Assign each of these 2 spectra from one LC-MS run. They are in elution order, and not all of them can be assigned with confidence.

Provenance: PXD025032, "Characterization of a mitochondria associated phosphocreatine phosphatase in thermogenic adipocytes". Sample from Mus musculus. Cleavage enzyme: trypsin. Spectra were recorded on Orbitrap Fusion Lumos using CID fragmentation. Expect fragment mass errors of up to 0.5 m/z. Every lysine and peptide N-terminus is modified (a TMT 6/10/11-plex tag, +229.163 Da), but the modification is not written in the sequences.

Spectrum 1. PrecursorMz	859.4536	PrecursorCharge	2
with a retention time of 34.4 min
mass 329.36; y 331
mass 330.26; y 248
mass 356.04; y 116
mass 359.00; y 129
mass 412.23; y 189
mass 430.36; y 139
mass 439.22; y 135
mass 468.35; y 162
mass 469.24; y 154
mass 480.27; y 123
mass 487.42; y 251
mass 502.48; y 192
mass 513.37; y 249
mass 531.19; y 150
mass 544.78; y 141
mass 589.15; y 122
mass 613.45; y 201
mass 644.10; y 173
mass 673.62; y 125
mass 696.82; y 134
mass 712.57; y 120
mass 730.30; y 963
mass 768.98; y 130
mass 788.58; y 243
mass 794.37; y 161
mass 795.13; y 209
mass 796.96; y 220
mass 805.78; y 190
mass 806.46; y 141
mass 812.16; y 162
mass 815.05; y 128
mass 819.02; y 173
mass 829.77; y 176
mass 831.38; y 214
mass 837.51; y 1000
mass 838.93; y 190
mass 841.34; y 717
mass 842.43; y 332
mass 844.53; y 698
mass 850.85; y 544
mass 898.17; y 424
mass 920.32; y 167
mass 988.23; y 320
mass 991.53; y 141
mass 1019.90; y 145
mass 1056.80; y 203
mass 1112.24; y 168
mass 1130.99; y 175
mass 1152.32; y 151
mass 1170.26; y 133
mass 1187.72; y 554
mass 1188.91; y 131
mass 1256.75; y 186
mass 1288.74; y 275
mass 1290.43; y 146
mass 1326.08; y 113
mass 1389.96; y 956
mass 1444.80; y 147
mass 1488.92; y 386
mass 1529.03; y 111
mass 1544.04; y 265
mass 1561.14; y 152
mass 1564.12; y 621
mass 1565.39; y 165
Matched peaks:
673.62	y6
730.30	y7
831.38	y8
480.27	y9++
1187.72	y12
1288.74	y13
1389.96	y14
329.36	b1
430.36	b2
1256.75	b11
1544.04	b14
712.57	y7-H2O
513.37	b3-H2O
850.85	p-H2O++
1188.91	y12 isotope
First choice: VTTGGNQTGPNSSIR - fairly confident, 85%
Mods: only the fixed ones | Molecular formula: C67[13C]4H121N22[15N]O26 | Precursor mass error: -1.8 ppm | Backbone bonds with an ion: 9 of 14 | From protein: Mitochondrial antiviral-signaling protein (Mavs, Q8VCF0) | Precursor neutral mass: 1716.893 Da

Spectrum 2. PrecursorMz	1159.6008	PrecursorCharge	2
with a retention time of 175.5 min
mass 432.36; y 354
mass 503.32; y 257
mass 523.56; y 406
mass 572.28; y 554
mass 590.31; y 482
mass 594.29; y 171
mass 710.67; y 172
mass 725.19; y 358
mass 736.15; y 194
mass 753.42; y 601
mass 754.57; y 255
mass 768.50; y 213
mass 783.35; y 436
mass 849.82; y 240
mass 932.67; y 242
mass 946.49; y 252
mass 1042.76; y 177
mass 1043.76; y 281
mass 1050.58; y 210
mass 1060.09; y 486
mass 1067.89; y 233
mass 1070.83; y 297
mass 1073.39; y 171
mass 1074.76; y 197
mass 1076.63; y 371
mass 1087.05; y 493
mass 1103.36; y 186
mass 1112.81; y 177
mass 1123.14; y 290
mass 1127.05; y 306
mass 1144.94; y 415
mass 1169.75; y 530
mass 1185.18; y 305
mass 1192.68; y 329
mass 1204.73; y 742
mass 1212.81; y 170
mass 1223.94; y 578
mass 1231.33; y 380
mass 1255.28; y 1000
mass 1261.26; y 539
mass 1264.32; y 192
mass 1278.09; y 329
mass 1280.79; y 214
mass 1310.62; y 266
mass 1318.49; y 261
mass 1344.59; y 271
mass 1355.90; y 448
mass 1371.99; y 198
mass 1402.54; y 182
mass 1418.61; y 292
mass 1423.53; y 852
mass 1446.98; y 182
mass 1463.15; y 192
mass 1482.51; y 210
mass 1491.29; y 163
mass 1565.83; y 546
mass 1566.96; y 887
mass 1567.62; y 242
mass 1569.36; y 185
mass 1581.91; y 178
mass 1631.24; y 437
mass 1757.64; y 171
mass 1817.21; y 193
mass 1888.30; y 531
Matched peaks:
523.56	y2
1042.76	y5
1371.99	y8
1565.83	y10
783.35	y10++
432.36	b2
503.32	b3
590.31	b4
753.42	b5
572.28	b4-H2O
1581.91	a12
754.57	b5 isotope
First choice: SDASYPPITDWFWFK - leaning, 75%
Precursor neutral mass: 2317.187 Da